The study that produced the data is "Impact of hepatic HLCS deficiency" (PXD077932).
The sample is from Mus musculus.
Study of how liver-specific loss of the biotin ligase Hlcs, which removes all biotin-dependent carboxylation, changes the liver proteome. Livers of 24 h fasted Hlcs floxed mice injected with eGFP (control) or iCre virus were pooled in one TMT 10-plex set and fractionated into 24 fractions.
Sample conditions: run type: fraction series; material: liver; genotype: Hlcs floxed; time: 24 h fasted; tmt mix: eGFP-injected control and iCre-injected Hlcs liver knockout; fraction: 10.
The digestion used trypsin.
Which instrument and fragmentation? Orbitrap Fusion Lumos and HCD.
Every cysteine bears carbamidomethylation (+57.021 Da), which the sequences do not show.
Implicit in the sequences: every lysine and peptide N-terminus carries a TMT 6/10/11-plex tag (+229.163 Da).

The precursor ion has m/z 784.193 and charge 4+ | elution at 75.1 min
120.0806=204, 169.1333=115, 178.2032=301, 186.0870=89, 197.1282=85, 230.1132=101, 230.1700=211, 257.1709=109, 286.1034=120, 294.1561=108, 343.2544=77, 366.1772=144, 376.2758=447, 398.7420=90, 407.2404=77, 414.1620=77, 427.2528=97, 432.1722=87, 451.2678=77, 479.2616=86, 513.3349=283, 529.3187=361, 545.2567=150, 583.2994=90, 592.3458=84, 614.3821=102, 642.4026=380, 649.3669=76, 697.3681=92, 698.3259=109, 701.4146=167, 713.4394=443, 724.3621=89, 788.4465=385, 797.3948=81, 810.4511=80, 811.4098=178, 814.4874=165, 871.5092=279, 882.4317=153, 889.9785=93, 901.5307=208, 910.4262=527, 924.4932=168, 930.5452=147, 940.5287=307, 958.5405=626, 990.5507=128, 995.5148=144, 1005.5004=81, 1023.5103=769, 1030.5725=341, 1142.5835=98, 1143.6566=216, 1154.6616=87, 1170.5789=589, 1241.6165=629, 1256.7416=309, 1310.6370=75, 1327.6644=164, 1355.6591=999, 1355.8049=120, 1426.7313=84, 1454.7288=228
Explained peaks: 376.2758 [y1 +K], 513.3349 [y2 +H], 257.1709 [y2 2+], 614.3821 [y3 +T], 701.4146 [y4 +S], 788.4465 [y5 +S], 901.5307 [y6 +I], 451.2678 [y6 2+], 1030.5725 [y7 +E], 1143.6566 [y8 +I], 1256.7416 [y9 +L], 1355.8049 [y10 +V], 990.5507 [y16 2+], 343.2544 [b1 +I], 529.3187 [b3 +GE], 642.4026 [b4 +I], 713.4394 [b5 +A], 814.4874 [b6 +T], 871.5092 [b7 +G], 958.5405 [b8 +S], 1154.6616 [b10 +PV], 889.9785 [b16 2+], 940.5287 [b8-H2O], 930.5452 [a8], 169.1333 [internal PV-CO], 197.1282 [internal PV], 230.1132 [internal ATG], 294.1561 [internal GHV], 407.2404 [internal LGHV], 230.1700 [cleaved tag]
Possible identities:
1) IGEIATGSPVSTELGHVLIEISSTHK (99%)
Cleavages seen: 18 of 25; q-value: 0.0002; Source protein: BAR/IMD domain-containing adapter protein 2-like 1 (Baiap2l1, Q9DBJ3); Residues whose order the peaks leave open: G2-E3, P9-V10, S11-H16